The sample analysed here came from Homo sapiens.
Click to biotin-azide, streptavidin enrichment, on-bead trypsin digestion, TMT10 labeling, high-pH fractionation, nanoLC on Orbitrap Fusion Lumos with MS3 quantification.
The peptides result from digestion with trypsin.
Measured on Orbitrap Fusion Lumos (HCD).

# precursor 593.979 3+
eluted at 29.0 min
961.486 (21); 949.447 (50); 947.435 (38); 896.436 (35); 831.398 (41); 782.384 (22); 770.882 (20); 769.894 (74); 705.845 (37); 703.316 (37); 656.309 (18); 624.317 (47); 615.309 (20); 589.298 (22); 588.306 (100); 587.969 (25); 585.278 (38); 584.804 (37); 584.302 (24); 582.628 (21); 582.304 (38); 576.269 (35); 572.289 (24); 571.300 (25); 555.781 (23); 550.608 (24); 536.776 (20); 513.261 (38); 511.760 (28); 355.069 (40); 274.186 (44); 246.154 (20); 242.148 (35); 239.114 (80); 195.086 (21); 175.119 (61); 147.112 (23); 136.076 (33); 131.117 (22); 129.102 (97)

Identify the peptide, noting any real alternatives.
LQKYHTINGHNAEVR
Estimated confidence: 99%

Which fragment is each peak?
136.076 imm. Y, 175.119 y(1), 242.148 b(2), 274.186 y(2), 555.781 y(10)(2+), 587.969 precursor-H2O(3+), 588.306 y(5), 615.309 y(11)-H2O(2+), 624.317 y(11)(2+), 705.845 y(12)(2+), 769.894 y(13)(2+), 782.384 y(7), 896.436 y(8)

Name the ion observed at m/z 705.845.
Assignment for m/z 705.845: y(12)(2+), i.e. the last 12 residues (YHTINGHNAEVR), charge 2+.

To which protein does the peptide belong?
Heterogeneous nuclear ribonucleoproteins A2/B1 (HNRNPA2B1, P22626), residues 171 to 185.

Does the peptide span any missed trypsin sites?
Missed cleavage count: 1; located after K3.